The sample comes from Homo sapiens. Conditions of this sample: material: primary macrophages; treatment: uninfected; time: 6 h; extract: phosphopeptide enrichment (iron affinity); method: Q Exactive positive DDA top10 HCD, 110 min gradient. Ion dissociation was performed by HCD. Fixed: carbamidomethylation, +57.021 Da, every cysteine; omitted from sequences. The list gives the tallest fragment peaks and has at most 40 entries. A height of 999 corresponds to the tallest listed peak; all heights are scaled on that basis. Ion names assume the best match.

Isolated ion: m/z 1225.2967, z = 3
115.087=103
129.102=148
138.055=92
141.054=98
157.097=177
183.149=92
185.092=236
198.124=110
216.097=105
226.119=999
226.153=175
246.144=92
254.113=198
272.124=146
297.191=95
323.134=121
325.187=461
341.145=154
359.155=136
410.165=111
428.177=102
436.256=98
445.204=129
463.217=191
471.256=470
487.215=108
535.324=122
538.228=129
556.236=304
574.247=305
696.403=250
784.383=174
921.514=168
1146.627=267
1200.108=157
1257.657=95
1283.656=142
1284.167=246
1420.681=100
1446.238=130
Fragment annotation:
y2 +VQ	246.144
y4 +PQ	471.256
y6 +PK	696.403
y8 +PQ	921.514
y10 +PQ	1146.627
y23++	1283.656
b2 +SP	185.092
b3 +S	272.124
b4 +S	359.155
b6 +SQ	574.247
b8 +PL	784.383
y11-NH3	1257.657
b3-H2O	254.113
b4-H2O	341.145
b5-H2O	428.177
b6-H2O	556.236
a2	157.097
internal-QP-CO	198.124
internal-SQ	216.097
internal-QP	226.119
internal-PK	226.153
internal-PQV	325.187
internal-QPLP	436.256
internal-QSQT	445.204
internal-PSSSQ	487.215
internal-PLPQV	535.324
y23++ isotope	1284.167
Likeliest peptide: SPSSSQPLPQVPAPAQSQTQFHVQPQPQPKPQVQ, very likely
Formula: C162H253N47O51 | Precursor mass error: +0.9 ppm | Matched intensity: 79% | Species: Homo sapiens | Neutral mass: 3672.868 Da | Stretches of unproven order: S1-P2, S5-Q6, P7-L8, P9-V11, P12-Q24, P25-Q26, P27-Q28, P29-K30, P31-Q32, V33-Q34